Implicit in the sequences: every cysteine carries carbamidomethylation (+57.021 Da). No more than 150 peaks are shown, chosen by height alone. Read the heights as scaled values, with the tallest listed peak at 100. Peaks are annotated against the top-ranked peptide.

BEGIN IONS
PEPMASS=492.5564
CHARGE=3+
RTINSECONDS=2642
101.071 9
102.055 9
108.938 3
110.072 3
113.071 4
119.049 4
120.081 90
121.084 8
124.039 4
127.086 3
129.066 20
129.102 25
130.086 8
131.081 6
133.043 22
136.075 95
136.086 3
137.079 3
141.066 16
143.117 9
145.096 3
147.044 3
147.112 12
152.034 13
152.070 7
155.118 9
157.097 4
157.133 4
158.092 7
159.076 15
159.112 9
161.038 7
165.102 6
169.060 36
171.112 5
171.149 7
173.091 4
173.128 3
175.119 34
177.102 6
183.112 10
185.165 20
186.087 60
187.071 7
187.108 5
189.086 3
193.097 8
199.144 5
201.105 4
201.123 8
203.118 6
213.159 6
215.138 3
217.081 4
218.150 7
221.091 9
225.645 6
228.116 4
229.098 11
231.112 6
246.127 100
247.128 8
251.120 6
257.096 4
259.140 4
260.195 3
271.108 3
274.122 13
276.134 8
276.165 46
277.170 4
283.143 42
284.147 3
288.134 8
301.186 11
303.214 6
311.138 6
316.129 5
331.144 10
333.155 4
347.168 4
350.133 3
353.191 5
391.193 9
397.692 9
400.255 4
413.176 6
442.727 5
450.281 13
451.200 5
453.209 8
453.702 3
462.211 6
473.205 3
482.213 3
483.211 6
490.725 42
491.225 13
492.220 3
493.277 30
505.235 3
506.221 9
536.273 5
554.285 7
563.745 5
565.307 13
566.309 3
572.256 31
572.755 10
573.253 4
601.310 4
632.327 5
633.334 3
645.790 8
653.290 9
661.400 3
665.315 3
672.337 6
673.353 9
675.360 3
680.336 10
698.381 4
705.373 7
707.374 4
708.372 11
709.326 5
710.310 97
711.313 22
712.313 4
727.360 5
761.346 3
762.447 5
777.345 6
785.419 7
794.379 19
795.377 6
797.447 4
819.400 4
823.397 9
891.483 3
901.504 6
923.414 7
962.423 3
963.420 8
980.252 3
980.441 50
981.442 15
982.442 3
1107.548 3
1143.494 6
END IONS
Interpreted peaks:
  175.119 y1 +R
  303.214 y2 +K
  450.281 y3 +F
  225.645 y3²⁺
  565.307 y4 +D
  680.336 y5 +D
  794.379 y6 +N
  397.692 y6²⁺
  923.414 y7 +E
  462.211 y7²⁺
  980.441 y8 +G
  490.725 y8²⁺
  572.256 y9²⁺ +Y
  645.790 y10²⁺ +F
  186.087 b2 +GQ
  333.155 b3 +F
  777.345 y6-NH3
  453.209 y7-H2O²⁺
  453.702 y7-NH3²⁺
  962.423 y8-H2O
  963.420 y8-NH3
  482.213 y8-NH3²⁺
  563.745 y9-NH3²⁺
  169.060 b2-NH3
  316.129 b3-NH3
  158.092 a2
  159.076 int GE-CO
  187.071 int GE
  193.097 int YG-CO
  221.091 int YG
  276.134 int QF
  283.143 int FY-CO
  311.138 int FY
  350.133 int YGE
  506.221 int DDFK
  101.071 immonium Q
  102.055 immonium E
  120.081 immonium F
  136.075 immonium Y
  121.084 immonium F M+1
  137.079 immonium Y M+1
  284.147 int FY-CO M+1
  491.225 y8²⁺ M+1
  566.309 y4 M+1
  572.755 y9²⁺ M+1
  573.253 y9²⁺ M+2
  795.377 y6 M+1
  981.442 y8 M+1
  982.442 y8 M+2
Best match: GQFYGENDDFKR (prob. 0.99)
PTMs: none; Calculated mass: 1474.6477 Da; Precursor mass error: -0.2 ppm; Bonds covered: 10 of 11; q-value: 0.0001; Residues the ladder does not order: G1-Q2

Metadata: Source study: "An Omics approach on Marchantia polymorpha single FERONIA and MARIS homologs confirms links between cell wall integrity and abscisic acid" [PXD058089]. Sample source (organism): Marchantia polymorpha. Conditions of this sample: run type: fraction series; material: thallus with rhizoids; pooled conditions: Tak-1, Tak-2, Mpfer-1, Mpmri-1; extract: strong cation exchange fractionation; fraction: SCX fraction 7. Digestion was done with trypsin. Spectra were acquired by HCD fragmentation; the instrument was Q Exactive Plus.